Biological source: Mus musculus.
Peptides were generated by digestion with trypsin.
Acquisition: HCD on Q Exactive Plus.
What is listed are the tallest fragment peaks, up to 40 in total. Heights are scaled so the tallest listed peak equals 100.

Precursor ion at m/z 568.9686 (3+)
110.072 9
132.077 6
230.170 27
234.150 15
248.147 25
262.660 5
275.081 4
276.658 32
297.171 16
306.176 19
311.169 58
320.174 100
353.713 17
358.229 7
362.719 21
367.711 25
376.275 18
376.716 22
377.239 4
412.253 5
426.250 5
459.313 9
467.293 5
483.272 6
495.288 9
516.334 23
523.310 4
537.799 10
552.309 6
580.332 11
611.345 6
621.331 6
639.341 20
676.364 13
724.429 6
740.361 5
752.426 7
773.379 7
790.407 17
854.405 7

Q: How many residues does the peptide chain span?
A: Number of residues: 12.

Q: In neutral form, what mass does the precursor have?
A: The m/z less the proton mass (1.00728), all multiplied by 3, is 1703.884 Da.

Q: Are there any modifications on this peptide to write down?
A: Yes. To report: a TMT 6/10/11-plex tag on the N-terminus, carbamidomethylation on C9, oxidation on M11 and a TMT 6/10/11-plex tag on K12.

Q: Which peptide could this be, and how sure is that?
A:
1. [TMT6plex]-AGHGSLVNC[Carbamidomethyl]GM[Oxidation]K[TMT6plex] [very high, 99%]

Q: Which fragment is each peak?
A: 110.072 imm. H; 230.170 tag ion; 248.147 b3++; 275.081 int(NC[Carbamidomethyl]); 276.658 b4++; 311.169 b5-H2O++; 320.174 b5++; 358.229 b2; 367.711 b6-H2O++; 376.275 y1; 376.716 b6++; 426.250 b7++; 459.313 y2-CH4SO; 467.293 a3; 483.272 b8++; 495.288 b3; 516.334 y3-CH4SO; 523.310 y2; 552.309 b4; 580.332 y3; 611.345 a5; 621.331 b5-H2O; 639.341 b5; 676.364 y4-CH4SO; 724.429 a6; 740.361 y4; 752.426 b6; 790.407 y5-CH4SO; 854.405 y5